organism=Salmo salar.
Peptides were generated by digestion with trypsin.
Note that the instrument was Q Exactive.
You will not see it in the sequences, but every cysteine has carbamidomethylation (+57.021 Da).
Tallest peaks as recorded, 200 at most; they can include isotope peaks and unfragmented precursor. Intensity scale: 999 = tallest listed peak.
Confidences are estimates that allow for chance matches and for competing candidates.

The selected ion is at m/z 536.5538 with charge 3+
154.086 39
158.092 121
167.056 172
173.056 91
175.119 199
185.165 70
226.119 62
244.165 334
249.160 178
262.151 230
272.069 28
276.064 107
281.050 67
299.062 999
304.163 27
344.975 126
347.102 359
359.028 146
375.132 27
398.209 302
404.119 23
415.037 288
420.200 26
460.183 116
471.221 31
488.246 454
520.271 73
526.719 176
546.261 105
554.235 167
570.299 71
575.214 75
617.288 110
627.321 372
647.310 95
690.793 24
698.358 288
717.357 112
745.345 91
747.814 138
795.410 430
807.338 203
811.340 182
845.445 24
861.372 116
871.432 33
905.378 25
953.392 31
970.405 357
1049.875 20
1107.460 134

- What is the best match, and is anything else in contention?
  CDAIDQCQEPESR (prob. 99%)

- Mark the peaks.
  158.092 (y1-NH3); 175.119 (y1); 262.151 (y2); 276.064 (b2); 347.102 (b3); 460.183 (b4); 471.221 (y4-NH3); 488.246 (y4); 575.214 (b5); 617.288 (y5); 745.345 (y6); 905.378 (y7)